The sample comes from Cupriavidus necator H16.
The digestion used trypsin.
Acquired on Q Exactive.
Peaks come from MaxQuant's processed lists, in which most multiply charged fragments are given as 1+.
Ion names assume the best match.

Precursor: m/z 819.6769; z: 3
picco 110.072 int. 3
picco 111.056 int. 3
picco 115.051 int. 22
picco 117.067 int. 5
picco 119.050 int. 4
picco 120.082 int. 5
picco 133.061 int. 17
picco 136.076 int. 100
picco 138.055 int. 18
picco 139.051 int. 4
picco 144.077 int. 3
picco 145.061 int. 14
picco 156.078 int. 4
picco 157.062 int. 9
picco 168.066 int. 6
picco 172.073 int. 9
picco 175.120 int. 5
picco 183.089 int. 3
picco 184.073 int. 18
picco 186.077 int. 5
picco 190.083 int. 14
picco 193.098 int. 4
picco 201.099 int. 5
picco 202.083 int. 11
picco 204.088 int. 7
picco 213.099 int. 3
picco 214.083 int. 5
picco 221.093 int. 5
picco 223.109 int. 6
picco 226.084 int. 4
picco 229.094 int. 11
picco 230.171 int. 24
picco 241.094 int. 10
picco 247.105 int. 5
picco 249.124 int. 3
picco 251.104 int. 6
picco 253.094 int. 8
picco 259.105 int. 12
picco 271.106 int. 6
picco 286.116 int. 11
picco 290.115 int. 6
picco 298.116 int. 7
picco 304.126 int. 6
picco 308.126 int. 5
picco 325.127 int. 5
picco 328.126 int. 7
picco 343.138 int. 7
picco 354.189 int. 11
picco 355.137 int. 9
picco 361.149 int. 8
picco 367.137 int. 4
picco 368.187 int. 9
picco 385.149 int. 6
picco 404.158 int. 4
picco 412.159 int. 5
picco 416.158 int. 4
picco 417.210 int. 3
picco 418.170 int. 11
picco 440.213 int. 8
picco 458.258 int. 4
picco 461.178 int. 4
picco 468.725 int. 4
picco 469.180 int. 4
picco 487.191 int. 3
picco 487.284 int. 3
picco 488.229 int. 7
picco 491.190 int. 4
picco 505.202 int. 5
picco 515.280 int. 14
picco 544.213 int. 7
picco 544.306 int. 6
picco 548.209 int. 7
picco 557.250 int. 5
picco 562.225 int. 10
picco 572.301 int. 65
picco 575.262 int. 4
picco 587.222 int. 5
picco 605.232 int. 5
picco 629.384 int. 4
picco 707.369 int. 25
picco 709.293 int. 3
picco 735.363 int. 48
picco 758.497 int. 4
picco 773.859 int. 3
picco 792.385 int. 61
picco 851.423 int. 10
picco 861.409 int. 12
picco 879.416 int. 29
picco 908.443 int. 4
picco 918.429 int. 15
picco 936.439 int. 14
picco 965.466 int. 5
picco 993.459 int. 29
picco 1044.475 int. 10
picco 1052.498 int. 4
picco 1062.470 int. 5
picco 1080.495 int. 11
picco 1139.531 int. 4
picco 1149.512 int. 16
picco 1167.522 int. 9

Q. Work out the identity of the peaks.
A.
133.06 y_2
190.08 y_3
247.11 y_4
304.13 y_5
361.15 y_6
418.17 y_7
505.20 y_8
562.23 y_9
458.26 b_4
515.28 b_5
572.30 b_6
735.36 b_7
792.39 b_8
879.42 b_9
936.44 b_10
993.46 b_11
1080.50 b_12
1167.52 b_13
115.05 y_2-18
172.07 y_3-18
229.09 y_4-18
487.19 y_8-18
544.21 y_9-18
861.41 b_9-18
918.43 b_10-18
1149.51 b_13-18
487.28 a_5
544.31 a_6
707.37 a_7
851.42 a_9
908.44 a_10
965.47 a_11
1052.50 a_12
1139.53 a_13
117.07 GS-28 internal
145.06 GS internal
184.07 GSG-18 internal
193.10 GY-28 internal
202.08 GSG internal
221.09 GY internal
223.11 SY-28 internal
251.10 SY internal
259.11 GSGG internal
290.12 YGS-18 internal
308.13 YGS internal
136.08 Y immonium
230.17 tag ion

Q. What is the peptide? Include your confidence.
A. [TMT6plex]-GGGGGGYGSGGSSYGSGGGSYGSGGGGGGG
Certainty: 99%

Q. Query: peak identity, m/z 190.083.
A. Ion: y_3. m/z: 190.083. Corresponds to the last 3 residues (GGG), charge 1+.

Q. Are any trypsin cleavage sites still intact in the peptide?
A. No.

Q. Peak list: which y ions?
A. y2, y3, y4, y5, y6, y7, y8 and y9.

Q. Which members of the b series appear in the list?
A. b4, b5, b6, b7, b8, b9, b10, b11, b12 and b13.